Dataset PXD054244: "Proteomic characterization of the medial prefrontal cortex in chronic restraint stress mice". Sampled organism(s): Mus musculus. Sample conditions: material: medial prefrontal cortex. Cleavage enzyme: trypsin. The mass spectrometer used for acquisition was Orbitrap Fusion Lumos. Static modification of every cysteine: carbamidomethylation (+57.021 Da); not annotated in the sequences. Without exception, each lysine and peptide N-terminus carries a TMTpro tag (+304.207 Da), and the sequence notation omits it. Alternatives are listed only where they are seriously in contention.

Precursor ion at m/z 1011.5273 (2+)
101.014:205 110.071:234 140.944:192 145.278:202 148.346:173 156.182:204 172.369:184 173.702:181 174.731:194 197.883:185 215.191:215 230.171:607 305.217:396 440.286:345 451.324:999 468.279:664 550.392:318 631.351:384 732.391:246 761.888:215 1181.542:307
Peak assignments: 451.324 -> y1+; 468.279 -> b1+; 305.217 -> cleaved tag; 631.351 -> b2+; 440.286 -> a1+; 550.392 -> y2+; 1181.542 -> b7+; 732.391 -> b3+
Sequence: YYTGNYDQYVK
Posterior probability: 0.99
Modified residues: only the fixed ones | Formula: C82[13C]14H138N16[15N]4O27 | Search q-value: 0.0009 | Source protein: ATP-binding cassette sub-family F member 2 (Abcf2, Q99LE6) | Location: 310-320 | Taxon: Mus musculus | Observed mass: 2021.040 Da | Residues whose order the peaks leave open: G4-D7, Q8-Y9